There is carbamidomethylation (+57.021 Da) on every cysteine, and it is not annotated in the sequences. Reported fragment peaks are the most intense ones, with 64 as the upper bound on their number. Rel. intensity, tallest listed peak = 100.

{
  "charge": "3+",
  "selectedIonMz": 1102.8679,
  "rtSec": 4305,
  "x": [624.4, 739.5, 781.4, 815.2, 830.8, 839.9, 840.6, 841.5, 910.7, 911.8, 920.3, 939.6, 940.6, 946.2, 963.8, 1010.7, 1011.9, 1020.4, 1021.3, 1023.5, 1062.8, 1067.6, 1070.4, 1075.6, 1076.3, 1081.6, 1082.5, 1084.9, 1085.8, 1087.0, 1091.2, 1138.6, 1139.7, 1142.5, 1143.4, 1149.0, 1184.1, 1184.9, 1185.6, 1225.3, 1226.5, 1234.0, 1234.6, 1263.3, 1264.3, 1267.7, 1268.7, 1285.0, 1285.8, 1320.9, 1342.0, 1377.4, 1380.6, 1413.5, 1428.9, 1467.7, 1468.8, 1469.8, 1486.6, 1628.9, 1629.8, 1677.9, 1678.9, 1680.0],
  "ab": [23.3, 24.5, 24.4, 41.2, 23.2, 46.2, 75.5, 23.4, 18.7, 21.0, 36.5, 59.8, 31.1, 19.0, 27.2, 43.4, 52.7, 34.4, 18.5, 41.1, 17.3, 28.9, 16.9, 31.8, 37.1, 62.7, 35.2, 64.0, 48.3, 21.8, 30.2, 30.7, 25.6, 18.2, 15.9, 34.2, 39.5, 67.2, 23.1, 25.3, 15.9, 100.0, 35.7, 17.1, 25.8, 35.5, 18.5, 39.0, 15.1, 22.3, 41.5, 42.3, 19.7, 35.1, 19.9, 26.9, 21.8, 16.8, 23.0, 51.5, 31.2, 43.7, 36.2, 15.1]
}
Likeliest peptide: GQEHTIDELKQ[Deamidated]DSFPISLEQAVTDAAM[Oxidation]TSK 0.70; alternatively GQEHTIDELKQDSFPISLEQAVTDAAM[Oxidation]TSK isolated at M+1 0.15
Either deamidation, or the instrument picked a heavier isotope.
Organism: Mus musculus
Fragment matches for the first candidate:
624.4  y6
739.5  y7
781.4  b7
839.9  y16 2+
840.6  y8
841.5  y8 M+1
910.7  b8
911.8  b16-H2O 2+
939.6  y9
940.6  y9 M+1
1010.7  y10
1020.4  b18 2+
1023.5  b9
1138.6  y11
1139.7  y11 M+1
1149.0  b20 2+
1184.9  b21 2+
1225.3  b22-H2O 2+
1267.7  y12
1268.7  y12 M+1
1285.0  b23 2+
1380.6  y13
1413.5  b26 2+
1467.7  y14
1468.8  y14 M+1
1677.9  y16
1678.9  y16 M+1

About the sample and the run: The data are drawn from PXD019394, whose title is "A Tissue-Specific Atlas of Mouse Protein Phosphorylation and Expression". Sample origin: Mus musculus. Conditions of this sample: run type: fraction series; material: brain; extract: whole proteome, in-gel tryptic digest; fraction: 2. Cleavage enzyme: trypsin. Data were collected with CID fragmentation on LTQ Orbitrap. Fragment masses are of low resolution, good to about 0.5 m/z.